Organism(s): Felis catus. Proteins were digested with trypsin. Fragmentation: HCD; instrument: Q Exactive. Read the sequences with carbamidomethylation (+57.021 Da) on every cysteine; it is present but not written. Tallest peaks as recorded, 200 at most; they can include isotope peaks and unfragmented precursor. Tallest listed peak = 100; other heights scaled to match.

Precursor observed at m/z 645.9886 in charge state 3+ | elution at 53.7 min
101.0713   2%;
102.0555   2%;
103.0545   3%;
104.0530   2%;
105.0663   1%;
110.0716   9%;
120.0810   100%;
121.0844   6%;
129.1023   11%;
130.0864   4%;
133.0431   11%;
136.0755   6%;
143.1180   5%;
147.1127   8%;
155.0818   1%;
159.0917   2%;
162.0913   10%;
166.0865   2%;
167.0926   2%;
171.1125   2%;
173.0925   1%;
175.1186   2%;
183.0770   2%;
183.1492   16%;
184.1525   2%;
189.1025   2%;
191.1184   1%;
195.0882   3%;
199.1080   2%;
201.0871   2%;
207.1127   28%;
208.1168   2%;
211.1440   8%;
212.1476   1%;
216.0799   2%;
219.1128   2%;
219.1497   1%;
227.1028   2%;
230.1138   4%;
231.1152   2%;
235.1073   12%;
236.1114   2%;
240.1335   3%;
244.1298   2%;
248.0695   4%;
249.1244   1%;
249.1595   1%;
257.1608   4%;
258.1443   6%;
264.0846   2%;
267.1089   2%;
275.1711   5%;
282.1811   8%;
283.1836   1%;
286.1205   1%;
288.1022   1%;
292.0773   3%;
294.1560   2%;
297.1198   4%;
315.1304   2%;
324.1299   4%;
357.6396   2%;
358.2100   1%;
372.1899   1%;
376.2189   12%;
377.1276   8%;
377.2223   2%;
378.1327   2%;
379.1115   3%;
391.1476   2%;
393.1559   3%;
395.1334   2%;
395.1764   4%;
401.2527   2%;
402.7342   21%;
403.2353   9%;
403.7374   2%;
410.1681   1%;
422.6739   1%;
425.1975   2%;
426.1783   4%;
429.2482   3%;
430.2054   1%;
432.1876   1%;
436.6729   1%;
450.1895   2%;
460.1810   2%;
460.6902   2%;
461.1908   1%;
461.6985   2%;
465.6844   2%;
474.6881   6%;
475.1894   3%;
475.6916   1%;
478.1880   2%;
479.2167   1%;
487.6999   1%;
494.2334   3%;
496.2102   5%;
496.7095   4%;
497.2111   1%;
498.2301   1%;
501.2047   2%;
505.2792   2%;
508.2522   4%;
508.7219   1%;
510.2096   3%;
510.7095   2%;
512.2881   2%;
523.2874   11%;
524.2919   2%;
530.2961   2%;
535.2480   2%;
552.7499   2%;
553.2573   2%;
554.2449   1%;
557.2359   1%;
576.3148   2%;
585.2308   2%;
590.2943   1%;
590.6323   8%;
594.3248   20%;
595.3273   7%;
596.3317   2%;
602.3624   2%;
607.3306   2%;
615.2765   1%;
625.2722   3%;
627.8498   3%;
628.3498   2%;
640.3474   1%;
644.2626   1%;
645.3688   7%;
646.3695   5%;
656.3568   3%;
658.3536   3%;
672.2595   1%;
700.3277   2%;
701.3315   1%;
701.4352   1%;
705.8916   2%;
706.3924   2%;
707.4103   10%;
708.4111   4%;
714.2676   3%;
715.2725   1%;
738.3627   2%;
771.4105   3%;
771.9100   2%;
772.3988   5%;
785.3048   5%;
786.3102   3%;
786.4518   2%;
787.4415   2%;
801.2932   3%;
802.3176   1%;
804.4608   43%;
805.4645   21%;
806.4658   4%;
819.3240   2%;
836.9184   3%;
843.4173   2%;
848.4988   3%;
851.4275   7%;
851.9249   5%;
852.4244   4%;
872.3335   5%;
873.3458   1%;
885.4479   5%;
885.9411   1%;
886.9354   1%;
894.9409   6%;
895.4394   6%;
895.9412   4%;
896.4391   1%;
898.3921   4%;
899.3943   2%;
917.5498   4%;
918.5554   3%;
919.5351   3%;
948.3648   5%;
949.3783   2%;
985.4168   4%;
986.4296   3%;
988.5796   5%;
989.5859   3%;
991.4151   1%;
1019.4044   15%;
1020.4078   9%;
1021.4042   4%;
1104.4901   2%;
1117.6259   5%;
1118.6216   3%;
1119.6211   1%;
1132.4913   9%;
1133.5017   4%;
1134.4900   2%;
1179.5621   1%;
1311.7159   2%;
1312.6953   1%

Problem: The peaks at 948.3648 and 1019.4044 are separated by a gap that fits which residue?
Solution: The gap amounts to 71.0396; the matching residue is alanine (A) at residue mass 71.0371.

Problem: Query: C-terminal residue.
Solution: The residue is lysine (K).

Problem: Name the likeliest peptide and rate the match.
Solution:
#1 FSCMVGHEALPLAFTQK: 99%

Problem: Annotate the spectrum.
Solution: 120.08 immonium F | 804.46 y7 | 207.11 a2 | 805.46 y7 iso1 | 402.73 y7^2 | 594.32 y5 | 183.15 int. LP-28 | 1019.40 b9 | 376.22 y3 | 235.11 b2 | 133.04 immonium C(cam) | 523.29 y4 | 129.10 y1-18 | 707.41 y6 | 1020.41 b9 iso1 | 1132.49 b10 | 110.07 immonium H | 403.24 y7^2 iso1 | 377.13 b3-18 | 282.18 int. ALP | 211.14 int. LP | 147.11 y1 | 851.43 y15^2 | 595.33 y5 iso1 | 258.14 y2-17 | 895.44 y16^2 iso1 | 474.69 b8^2 | 121.08 immonium F iso1 | 894.94 y16^2 | 988.58 y9 | 275.17 y2 | 851.92 y15^2 iso1 | 948.36 b8 | 1117.63 y10 | 852.42 y15^2 iso2 | 895.94 y16^2 iso2 | 708.41 y6 iso1 | 1133.50 b10 iso1 | 806.47 y7 iso2 | 130.09 y1-17 | 324.13 int. GHE | 1021.40 b9 iso2 | 257.16 y2-18 | 917.55 y8 | 230.11 int. TQ | 248.07 int. SC | 195.09 int. GH | 292.08 int. CM | 989.59 y9 iso1 | 771.41 y14^2 | 379.11 int. SCM | 510.21 b9^2 | 658.35 int. PLAFTQ | 627.85 y11^2 | 1118.62 y10 iso1 | 475.19 b8^2 iso1 | 429.25 int. PLAF | 656.36 y12^2 | 918.56 y8 iso1 | 1311.72 y12 | 505.28 y4-18 | 208.12 a2 iso1 | 377.22 y3 iso1 | 104.05 immonium M | 530.30 int. PLAFT | 819.32 b7 | 787.44 y7-17 | 102.06 immonium E | 378.13 b3-18 iso1 | 101.07 immonium Q | 167.09 int. GH-28 | 771.91 y14^2 iso1 | 705.89 y13^2 | 267.11 int. HE | 183.08 int. EA-18 | 231.12 int. MV | 628.35 y11^2 iso1 | 294.16 int. VGH | 465.68 b8-18^2 | 184.15 int. LP-28 iso1 | 403.74 y7^2 iso2 | 786.45 y7-18 | 510.71 b9^2 iso1 | 706.39 y13^2 iso1 | 264.08 int. CM-28 | 219.11 int. AF | 236.11 b2 iso1 | 425.20 int. MVGH | 524.29 y4 iso1 | 1104.49 a10 | 576.31 y5-18 | 391.15 int. CMV | 501.20 b9-18^2 | 596.33 y5 iso2 | 201.09 int. EA | 991.42 a9 | 410.17 b7^2 | 249.12 int. FT | 191.12 int. AF-28 | 283.18 int. ALP iso1 | 615.28 b11^2 | 173.09 int. EA-28 | 475.69 b8^2 iso2 | 1119.62 y10 iso2 | 358.21 y3-18 | 896.44 y16^2 iso3 | 212.15 int. LP iso1

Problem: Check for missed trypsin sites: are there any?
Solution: No missed sites.